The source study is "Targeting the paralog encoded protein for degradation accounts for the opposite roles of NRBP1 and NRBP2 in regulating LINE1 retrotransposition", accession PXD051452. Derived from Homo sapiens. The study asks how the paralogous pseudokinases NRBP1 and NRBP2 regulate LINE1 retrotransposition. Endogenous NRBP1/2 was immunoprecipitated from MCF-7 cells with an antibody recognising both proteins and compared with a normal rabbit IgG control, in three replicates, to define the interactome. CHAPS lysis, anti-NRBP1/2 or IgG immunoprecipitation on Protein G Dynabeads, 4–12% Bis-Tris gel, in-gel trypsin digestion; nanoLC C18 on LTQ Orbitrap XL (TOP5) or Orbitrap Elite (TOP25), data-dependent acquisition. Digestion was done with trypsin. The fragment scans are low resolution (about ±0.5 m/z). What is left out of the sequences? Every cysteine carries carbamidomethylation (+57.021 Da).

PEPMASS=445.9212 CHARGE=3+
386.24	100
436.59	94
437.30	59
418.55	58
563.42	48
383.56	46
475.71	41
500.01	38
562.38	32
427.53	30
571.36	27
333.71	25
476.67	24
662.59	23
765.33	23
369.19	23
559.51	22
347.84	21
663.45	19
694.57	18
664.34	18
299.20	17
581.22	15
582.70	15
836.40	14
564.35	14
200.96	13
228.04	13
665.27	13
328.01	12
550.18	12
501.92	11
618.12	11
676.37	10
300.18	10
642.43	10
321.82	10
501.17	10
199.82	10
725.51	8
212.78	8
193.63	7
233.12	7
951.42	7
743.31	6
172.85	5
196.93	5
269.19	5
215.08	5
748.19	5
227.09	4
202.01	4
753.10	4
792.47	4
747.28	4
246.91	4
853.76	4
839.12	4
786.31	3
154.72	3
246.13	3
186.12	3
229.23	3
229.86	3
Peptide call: PLRDVLAANPNR
Conf.: 0.99
Other contenders: none
Modifications: none | Chemical formula: C57H98N20O17 | Backbone bonds with an ion: 6 of 11 | Species: Homo sapiens | Observed mass: 1334.742 Da
Fragment matches: y3 (386.24) | b8(2+) (418.55) | y10(2+) (563.42) | b7(2+) (383.56) | b9(2+) (475.71) | y4 (500.01) | y8(2+) (427.53) | y5 (571.36) | b7 (765.33) | y3-17 or y7-18(2+) (369.19) | b6(2+) (347.84) | b5 or b11(2+) (581.22) | b8 (836.40) | b6-18 (676.37) | y6 (642.43) | y6(2+) (321.82) | y4+i (501.17) | y3(2+) (193.63) | y9-18 (951.42) | b7-18 (747.28)